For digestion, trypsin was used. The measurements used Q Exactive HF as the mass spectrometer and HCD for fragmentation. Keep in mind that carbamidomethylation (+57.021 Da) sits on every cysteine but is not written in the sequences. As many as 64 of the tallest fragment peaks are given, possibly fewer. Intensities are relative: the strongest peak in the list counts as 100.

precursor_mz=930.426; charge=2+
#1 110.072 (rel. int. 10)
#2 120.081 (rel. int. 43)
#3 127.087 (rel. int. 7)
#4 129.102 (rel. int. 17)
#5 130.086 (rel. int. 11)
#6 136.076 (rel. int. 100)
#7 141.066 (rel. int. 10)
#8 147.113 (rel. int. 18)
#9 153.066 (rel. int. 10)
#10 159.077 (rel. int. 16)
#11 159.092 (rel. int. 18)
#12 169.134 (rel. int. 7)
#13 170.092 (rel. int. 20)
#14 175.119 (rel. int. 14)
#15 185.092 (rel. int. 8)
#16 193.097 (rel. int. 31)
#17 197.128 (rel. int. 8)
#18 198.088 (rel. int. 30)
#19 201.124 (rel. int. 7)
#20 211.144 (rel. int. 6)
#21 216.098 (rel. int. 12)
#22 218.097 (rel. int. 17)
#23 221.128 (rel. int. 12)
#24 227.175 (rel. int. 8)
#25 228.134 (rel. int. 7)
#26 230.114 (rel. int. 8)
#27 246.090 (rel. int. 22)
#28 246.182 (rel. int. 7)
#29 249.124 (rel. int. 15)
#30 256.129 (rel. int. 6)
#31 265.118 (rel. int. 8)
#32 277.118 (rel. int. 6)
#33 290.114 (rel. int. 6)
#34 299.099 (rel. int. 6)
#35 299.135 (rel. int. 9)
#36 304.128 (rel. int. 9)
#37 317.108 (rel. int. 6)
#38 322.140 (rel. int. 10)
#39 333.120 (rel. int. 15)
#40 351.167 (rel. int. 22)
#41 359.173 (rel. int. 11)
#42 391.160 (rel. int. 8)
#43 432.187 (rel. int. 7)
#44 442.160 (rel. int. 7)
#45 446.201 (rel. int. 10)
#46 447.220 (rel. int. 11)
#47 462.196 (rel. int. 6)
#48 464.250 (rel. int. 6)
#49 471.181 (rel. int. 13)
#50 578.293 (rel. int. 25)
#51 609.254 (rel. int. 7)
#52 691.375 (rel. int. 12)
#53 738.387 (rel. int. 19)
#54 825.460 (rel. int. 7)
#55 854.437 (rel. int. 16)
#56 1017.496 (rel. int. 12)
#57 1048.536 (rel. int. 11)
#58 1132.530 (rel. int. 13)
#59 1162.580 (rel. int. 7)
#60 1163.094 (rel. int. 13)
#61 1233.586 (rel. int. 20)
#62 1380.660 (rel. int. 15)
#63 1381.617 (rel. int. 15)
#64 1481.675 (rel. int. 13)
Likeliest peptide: ASGYTFTDYYINW[+31.9898]VK, probability 90%
PTMs: dioxidation on W13 | Elemental formula: C88H118N18O27 | Theoretical neutral mass: 1858.8414 Da | Matched intensity: 60% | Backbone bonds with an ion: 13 of 14 | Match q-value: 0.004
Peak labels:
#1 110.072 (rel. int. 10) none
#2 120.081 (rel. int. 43) immonium F
#3 127.087 (rel. int. 7) none
#4 129.102 (rel. int. 17) y1-H2O
#5 130.086 (rel. int. 11) y1-NH3
#6 136.076 (rel. int. 100) immonium Y
#7 141.066 (rel. int. 10) b2-H2O
#8 147.113 (rel. int. 18) y1
#9 153.066 (rel. int. 10) none
#10 159.077 (rel. int. 16) b2
#11 159.092 (rel. int. 18) immonium W
#12 169.134 (rel. int. 7) none
#13 170.092 (rel. int. 20) none
#14 175.119 (rel. int. 14) none
#15 185.092 (rel. int. 8) none
#16 193.097 (rel. int. 31) none
#17 197.128 (rel. int. 8) none
#18 198.088 (rel. int. 30) b3-H2O
#19 201.124 (rel. int. 7) none
#20 211.144 (rel. int. 6) none
#21 216.098 (rel. int. 12) b3
#22 218.097 (rel. int. 17) none
#23 221.128 (rel. int. 12) internal TF-CO
#24 227.175 (rel. int. 8) none
#25 228.134 (rel. int. 7) internal IN
#26 230.114 (rel. int. 8) none
#27 246.090 (rel. int. 22) none
#28 246.182 (rel. int. 7) y2
#29 249.124 (rel. int. 15) internal TF
#30 256.129 (rel. int. 6) none
#31 265.118 (rel. int. 8) internal YT
#32 277.118 (rel. int. 6) none
#33 290.114 (rel. int. 6) none
#34 299.099 (rel. int. 6) none
#35 299.135 (rel. int. 9) none
#36 304.128 (rel. int. 9) internal GYT-H2O
#37 317.108 (rel. int. 6) none
#38 322.140 (rel. int. 10) internal GYT
#39 333.120 (rel. int. 15) internal NW[+31.9898]
#40 351.167 (rel. int. 22) none
#41 359.173 (rel. int. 11) none
#42 391.160 (rel. int. 8) none
#43 432.187 (rel. int. 7) internal NW[+31.9898]V
#44 442.160 (rel. int. 7) internal DYY
#45 446.201 (rel. int. 10) internal INW[+31.9898]
#46 447.220 (rel. int. 11) y3-NH3
#47 462.196 (rel. int. 6) b5-H2O
#48 464.250 (rel. int. 6) y3
#49 471.181 (rel. int. 13) none
#50 578.293 (rel. int. 25) y4
#51 609.254 (rel. int. 7) none
#52 691.375 (rel. int. 12) y5
#53 738.387 (rel. int. 19) none
#54 825.460 (rel. int. 7) none
#55 854.437 (rel. int. 16) y6
#56 1017.496 (rel. int. 12) y7
#57 1048.536 (rel. int. 11) none
#58 1132.530 (rel. int. 13) y8
#59 1162.580 (rel. int. 7) none
#60 1163.094 (rel. int. 13) none
#61 1233.586 (rel. int. 20) y9
#62 1380.660 (rel. int. 15) y10
#63 1381.617 (rel. int. 15) none
#64 1481.675 (rel. int. 13) y11